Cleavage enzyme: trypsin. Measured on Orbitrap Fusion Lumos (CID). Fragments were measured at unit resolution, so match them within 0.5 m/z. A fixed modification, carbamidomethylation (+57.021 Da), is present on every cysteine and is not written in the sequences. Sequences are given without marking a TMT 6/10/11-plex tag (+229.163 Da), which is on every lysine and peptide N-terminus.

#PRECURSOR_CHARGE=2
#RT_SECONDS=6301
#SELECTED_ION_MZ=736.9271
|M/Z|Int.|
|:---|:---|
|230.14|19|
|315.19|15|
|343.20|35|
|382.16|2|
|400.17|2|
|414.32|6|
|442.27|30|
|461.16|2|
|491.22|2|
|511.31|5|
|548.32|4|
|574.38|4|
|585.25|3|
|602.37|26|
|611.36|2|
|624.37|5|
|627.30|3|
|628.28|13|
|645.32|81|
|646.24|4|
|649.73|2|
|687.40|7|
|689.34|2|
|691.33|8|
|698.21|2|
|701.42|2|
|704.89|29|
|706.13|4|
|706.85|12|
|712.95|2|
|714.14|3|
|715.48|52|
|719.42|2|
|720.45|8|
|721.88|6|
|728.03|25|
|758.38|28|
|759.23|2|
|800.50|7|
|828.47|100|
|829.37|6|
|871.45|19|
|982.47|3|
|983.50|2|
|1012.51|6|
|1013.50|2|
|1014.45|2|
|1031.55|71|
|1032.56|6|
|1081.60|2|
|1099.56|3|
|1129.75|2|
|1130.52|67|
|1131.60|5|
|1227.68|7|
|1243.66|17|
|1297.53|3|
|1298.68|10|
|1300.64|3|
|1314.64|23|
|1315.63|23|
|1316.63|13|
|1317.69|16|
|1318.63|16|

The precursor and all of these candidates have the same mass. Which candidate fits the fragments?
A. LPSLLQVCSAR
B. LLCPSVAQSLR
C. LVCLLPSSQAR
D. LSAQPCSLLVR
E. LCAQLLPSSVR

LVCLLPSSQAR, choice C.

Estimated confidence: very high
Peak annotations:
m/z 828.47: b5
m/z 645.32: y6
m/z 1031.55: y9
m/z 1130.52: y10
m/z 715.48: b4
m/z 343.20: b1
m/z 442.27: b2
m/z 758.38: y7
m/z 602.37: b3
m/z 728.03: parent-H2O^2+
m/z 871.45: y8
m/z 315.19: a1
m/z 628.28: y6-NH3
m/z 1298.68: b10
m/z 800.50: a5
m/z 687.40: a4
m/z 1227.68: b9
m/z 414.32: a2
m/z 1012.51: b7
m/z 829.37: b5 M+1
m/z 1032.56: y9 M+1
m/z 1131.60: y10 M+1
m/z 548.32: y5
m/z 574.38: a3
m/z 646.24: y6 M+1
m/z 585.25: b3-NH3
m/z 627.30: y6-H2O
m/z 1099.56: b8
m/z 759.23: y7 M+1
m/z 1014.45: y9-NH3
m/z 1081.60: b8-H2O
m/z 461.16: y4